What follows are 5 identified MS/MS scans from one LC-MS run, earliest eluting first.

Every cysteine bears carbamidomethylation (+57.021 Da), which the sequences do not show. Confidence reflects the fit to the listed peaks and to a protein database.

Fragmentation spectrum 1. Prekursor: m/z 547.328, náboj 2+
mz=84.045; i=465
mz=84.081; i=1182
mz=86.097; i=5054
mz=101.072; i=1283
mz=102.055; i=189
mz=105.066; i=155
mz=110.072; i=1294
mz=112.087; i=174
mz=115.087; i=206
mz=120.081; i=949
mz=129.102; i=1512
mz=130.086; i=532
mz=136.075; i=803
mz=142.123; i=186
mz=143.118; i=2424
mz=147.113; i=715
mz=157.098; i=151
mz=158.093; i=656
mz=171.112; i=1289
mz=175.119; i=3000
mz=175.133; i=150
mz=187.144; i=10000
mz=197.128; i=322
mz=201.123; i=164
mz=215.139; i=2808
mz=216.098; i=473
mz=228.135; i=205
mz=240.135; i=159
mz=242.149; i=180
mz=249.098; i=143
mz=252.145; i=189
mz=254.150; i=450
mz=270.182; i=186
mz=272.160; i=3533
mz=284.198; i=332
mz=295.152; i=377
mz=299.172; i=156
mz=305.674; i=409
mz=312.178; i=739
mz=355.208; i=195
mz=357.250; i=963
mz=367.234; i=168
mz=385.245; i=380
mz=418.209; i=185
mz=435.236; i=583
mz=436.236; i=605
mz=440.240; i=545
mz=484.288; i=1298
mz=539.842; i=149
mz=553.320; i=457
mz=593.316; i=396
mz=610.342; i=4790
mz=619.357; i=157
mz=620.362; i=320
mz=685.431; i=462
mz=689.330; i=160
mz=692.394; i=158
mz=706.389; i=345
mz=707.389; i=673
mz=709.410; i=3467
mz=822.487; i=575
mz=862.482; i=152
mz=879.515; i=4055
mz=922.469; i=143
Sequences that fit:
#1 TLGLVGLQHR: very high
Share of listed intensity explained: 82%
Cleavages seen: 8 of 9
Fragment ions:
* 84.045 = imm Q-17
* 86.097 = imm L/I
* 101.072 = imm Q
* 110.072 = imm H
* 112.087 = imm R-17
* 129.102 = internal-VG-28
* 143.118 = internal-LG-28
* 157.098 = internal-VG
* 158.093 = y1-17
* 171.112 = internal-LG
* 175.119 = y1
* 187.144 = a2
* 197.128 = b2-18
* 215.139 = b2
* 242.149 = internal-LQ
* 254.150 = b3-18
* 270.182 = internal-GLV
* 272.160 = b3
* 284.198 = internal-LGL
* 295.152 = y2-17
* 299.172 = internal-GLQ
* 305.674 = y5^2+
* 312.178 = y2
* 355.208 = y6^2+
* 357.250 = a4
* 367.234 = b4-18
* 385.245 = b4
* 440.240 = y3
* 553.320 = y4
* 593.316 = y5-17
* 610.342 = y5
* 709.410 = y6
* 822.487 = y7
* 862.482 = y8-17
* 879.515 = y8

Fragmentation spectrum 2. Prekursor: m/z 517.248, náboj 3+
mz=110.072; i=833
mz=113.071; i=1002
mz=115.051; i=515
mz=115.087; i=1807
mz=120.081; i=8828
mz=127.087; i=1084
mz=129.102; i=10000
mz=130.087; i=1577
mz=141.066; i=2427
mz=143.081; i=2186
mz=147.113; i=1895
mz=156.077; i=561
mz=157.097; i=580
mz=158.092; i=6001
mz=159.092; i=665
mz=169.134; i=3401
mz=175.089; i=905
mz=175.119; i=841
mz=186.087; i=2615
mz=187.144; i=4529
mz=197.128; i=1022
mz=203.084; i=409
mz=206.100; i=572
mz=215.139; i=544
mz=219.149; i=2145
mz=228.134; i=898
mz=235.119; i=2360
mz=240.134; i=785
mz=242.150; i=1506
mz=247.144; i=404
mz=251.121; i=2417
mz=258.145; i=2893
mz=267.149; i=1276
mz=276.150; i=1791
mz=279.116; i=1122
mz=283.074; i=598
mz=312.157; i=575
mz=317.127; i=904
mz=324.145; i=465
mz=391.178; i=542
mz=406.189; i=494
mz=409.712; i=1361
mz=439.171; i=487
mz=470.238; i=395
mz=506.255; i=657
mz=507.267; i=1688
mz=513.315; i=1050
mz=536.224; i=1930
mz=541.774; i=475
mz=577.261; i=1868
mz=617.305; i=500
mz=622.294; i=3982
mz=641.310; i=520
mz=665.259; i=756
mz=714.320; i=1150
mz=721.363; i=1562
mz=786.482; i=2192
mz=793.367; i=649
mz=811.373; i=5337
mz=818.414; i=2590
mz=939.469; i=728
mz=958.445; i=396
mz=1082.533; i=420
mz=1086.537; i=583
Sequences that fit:
#1 NAMFFKPHWDEK: very high
Share of listed intensity explained: 55%
Cleavages seen: 9 of 11
Fragment ions:
* 110.072 = imm H
* 120.081 = imm F
* 129.102 = y1-18
* 130.087 = y1-17
* 147.113 = y1
* 158.092 = a2
* 159.092 = imm W
* 175.089 = internal-AM-28
* 186.087 = b2
* 203.084 = internal-AM
* 235.119 = internal-PH
* 251.121 = internal-MF-28
* 258.145 = y2-18
* 279.116 = internal-MF
* 317.127 = b3
* 324.145 = internal-HW
* 391.178 = y3
* 406.189 = y6^2+
* 439.171 = internal-HWD
* 470.238 = y7^2+
* 536.224 = internal-PHWD
* 577.261 = y4
* 617.305 = y9^2+
* 714.320 = y5
* 793.367 = y6-18
* 811.373 = y6
* 939.469 = y7
* 1086.537 = y8

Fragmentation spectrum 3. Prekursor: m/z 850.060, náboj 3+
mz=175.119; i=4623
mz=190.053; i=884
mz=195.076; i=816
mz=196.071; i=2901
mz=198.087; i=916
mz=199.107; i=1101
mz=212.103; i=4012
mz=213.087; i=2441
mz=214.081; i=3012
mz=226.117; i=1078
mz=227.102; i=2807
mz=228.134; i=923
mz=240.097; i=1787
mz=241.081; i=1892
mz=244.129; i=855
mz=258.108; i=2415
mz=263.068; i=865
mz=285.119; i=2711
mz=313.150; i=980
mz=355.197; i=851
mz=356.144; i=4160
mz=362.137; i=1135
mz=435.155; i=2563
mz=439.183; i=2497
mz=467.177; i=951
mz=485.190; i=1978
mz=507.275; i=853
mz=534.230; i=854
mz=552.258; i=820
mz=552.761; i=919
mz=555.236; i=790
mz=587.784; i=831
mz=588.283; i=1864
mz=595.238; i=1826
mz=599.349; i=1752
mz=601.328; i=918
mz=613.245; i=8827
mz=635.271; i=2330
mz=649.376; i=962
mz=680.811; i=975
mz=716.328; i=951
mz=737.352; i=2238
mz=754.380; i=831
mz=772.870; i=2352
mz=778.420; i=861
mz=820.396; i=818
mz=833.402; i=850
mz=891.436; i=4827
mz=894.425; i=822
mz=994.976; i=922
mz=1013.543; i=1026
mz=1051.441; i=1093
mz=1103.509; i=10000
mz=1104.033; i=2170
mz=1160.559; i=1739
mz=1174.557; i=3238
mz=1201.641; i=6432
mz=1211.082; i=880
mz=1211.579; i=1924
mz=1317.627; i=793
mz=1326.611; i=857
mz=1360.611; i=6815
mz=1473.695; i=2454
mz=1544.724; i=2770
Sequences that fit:
#1 GSSAQEEASGVALGEAPDHSYESLR at M+1: high
Share of listed intensity explained: 44%
Cleavages seen: 9 of 24
Fragment ions:
* 175.119 = y1
* 214.081 = b3-18
* 228.134 = internal-GVA
* 240.097 = internal-GEA-18
* 244.129 = y4-17^2+
* 258.108 = internal-GEA
* 285.119 = b4-18
* 467.177 = internal-SYES
* 552.258 = y9^2+
* 552.761 = y9^2+ isotope
* 587.784 = y10^2+
* 588.283 = y10^2+ isotope
* 680.811 = y12^2+
* 737.352 = y13^2+
* 754.380 = y6
* 772.870 = y14^2+
* 891.436 = y7
* 894.425 = y17^2+
* 1103.509 = y9
* 1174.557 = y10
* 1360.611 = y12
* 1473.695 = y13
* 1544.724 = y14

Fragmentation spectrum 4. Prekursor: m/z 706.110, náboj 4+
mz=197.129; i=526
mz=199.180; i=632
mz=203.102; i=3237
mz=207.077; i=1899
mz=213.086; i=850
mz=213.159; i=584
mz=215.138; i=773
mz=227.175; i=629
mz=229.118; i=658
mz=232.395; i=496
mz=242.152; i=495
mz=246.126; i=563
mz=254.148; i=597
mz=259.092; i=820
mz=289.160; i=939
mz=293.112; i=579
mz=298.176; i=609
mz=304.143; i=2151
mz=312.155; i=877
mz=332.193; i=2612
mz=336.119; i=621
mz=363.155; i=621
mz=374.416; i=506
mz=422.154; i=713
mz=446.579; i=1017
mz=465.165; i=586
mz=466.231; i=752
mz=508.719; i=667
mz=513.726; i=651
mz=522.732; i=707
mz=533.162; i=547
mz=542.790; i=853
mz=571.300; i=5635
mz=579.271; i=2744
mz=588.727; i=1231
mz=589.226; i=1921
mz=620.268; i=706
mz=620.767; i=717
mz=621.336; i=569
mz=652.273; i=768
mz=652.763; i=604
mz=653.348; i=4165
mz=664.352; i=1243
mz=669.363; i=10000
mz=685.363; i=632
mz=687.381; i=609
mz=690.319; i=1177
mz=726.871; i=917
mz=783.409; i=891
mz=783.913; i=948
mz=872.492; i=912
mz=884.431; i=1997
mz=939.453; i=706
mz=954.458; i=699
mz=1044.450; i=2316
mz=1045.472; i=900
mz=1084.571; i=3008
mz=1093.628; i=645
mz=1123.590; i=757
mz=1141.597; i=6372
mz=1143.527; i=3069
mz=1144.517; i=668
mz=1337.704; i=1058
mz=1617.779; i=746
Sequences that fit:
#1 TTLGPHNYCVILDPVGPDGKNQLGQK: high
Share of listed intensity explained: 64%
Cleavages seen: 12 of 25
Fragment ions:
* 197.129 = internal-PV
* 199.180 = internal-IL-28
* 203.102 = b2
* 213.086 = internal-DP
* 213.159 = internal-VI
* 215.138 = internal-TL
* 227.175 = internal-IL
* 229.118 = internal-LD
* 242.152 = internal-QL
* 254.148 = internal-PVG
* 298.176 = b3-18
* 312.155 = internal-DPV
* 332.193 = y3
* 446.579 = y13^3+
* 466.231 = internal-PVGPD
* 513.726 = b9-18^2+
* 522.732 = b9^2+
* 542.790 = y10^2+
* 571.300 = y11^2+
* 669.363 = y13^2+
* 685.363 = b12^2+
* 687.381 = y6
* 726.871 = y14^2+
* 783.409 = y15^2+
* 783.913 = y15^2+ isotope
* 872.492 = y8
* 884.431 = b8
* 1044.450 = b9
* 1084.571 = y10
* 1123.590 = y11-18
* 1141.597 = y11
* 1143.527 = b10
* 1337.704 = y13

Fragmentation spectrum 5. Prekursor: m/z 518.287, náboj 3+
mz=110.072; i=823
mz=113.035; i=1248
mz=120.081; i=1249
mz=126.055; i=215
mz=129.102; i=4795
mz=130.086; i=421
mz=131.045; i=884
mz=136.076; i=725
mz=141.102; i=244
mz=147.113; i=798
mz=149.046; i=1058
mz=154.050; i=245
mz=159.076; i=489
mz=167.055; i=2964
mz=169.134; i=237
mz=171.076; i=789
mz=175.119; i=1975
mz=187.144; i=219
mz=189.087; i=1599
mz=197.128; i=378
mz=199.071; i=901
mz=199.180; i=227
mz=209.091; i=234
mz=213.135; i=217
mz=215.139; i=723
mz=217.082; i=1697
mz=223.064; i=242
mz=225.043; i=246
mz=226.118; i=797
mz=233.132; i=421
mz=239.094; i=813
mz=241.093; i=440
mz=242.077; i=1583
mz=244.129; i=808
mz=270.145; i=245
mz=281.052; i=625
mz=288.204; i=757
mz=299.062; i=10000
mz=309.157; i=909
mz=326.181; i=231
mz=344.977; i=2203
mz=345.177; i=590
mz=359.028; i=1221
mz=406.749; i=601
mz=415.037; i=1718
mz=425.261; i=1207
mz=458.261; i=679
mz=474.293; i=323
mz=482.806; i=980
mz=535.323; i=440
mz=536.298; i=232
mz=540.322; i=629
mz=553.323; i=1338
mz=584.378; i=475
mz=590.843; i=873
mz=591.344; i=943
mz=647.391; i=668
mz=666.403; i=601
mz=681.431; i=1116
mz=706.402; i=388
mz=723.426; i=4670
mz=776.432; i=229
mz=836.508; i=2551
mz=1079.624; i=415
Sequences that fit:
#1 (carb)-SELTDKLGLQHLR: very high
Share of listed intensity explained: 34%
Cleavages seen: 12 of 12
Fragment ions:
* 110.072 = imm H
* 131.045 = b1
* 175.119 = y1
* 213.135 = y3^2+
* 242.077 = b2-18
* 288.204 = y2
* 345.177 = a3
* 425.261 = y3
* 458.261 = internal-LTDK
* 474.293 = y8-17^2+
* 482.806 = y8^2+
* 536.298 = y4-17
* 540.322 = y9^2+
* 553.323 = y4
* 590.843 = y10^2+
* 591.344 = y10^2+ isotope
* 647.391 = y11^2+
* 666.403 = y5
* 706.402 = y6-17
* 723.426 = y6
* 836.508 = y7
* 1079.624 = y9

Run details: Organism of origin: Homo sapiens. Recorded for this sample: material: lung tissue; clinical group: lung squamous cell carcinoma tumor; method: label-free LC-MS/MS, Q Exactive, basic reversed-phase fractionation; fraction: bRPLC fraction 02. The experiment used HCD for fragmentation.